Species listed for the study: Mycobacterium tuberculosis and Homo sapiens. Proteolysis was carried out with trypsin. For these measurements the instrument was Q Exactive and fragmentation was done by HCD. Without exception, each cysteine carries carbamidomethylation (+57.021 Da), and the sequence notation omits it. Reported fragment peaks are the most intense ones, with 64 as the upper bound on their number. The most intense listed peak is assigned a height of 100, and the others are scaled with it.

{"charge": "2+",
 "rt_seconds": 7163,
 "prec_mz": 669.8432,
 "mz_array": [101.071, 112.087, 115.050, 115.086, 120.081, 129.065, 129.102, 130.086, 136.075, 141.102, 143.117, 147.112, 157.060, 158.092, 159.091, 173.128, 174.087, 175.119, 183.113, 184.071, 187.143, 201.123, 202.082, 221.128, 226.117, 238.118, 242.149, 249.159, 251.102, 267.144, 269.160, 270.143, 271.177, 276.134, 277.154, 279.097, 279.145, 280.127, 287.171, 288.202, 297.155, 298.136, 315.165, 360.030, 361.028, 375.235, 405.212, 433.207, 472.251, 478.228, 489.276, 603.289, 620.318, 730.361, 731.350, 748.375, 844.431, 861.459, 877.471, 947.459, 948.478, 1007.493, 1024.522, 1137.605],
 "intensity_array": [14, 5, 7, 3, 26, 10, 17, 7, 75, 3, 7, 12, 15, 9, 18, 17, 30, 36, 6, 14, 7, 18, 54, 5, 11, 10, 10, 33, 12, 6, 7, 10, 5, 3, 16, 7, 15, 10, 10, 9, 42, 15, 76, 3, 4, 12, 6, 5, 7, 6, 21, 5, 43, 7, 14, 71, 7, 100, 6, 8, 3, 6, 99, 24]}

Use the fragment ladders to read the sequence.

Since the precursor at m/z 669.8432 has charge 2+, its neutral mass is 1337.672 Da.

The y series goes from the C-terminus, and its starting value is water plus a proton (19.018):
y1 175.119: +156.101 = R
y2 288.202: +113.083 = L/I
y3 375.235: +87.033 = S
y4 489.276: +114.041 = N
y5 620.318: +131.042 = M
y6 748.375: +128.057 = Q
y7 861.459: +113.084 = L/I
y8 1024.522: +163.063 = Y
y9 1137.605: +113.083 = L/I
What is left from the last y ion to MH+: 201.07 = maybe N + S; order not shown

b ladder, read from the N-terminal end, beginning with a proton (1.007):
b2 202.082: +201.075 = maybe N + S; order not shown
b3 315.165: +113.083 = L/I
b4 478.228: +163.063 = Y

These singly charged ions give only part of the sequence: {201.075}LYLQMNSLR. Mass does not tell L from I, so L stands for either.

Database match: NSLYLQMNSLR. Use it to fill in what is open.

NS accounts for the 201.075 gap (calc. 201.075).
The peptide's calculated mass is 1337.676 Da.

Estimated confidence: high
Marked peaks:
101.071,Q immonium
112.087,R-17 immonium
136.075,Y immonium
158.092,y1-17
173.128,int(SL-28)
174.087,a2
175.119,y1
183.113,int(SL-18)
184.071,b2-18
201.123,int(SL)
202.082,b2
242.149,int(LQ)
249.159,int(LY-28)
271.177,y2-17
277.154,int(LY)
287.171,a3
288.202,y2
297.155,b3-18
298.136,b3-17
315.165,b3
375.235,y3
405.212,int(YLQ)
472.251,y4-17
478.228,b4
489.276,y4
603.289,y5-17
620.318,y5
730.361,y6-18
731.350,y6-17
748.375,y6
844.431,y7-17
861.459,y7
1007.493,y8-17
1024.522,y8
1137.605,y9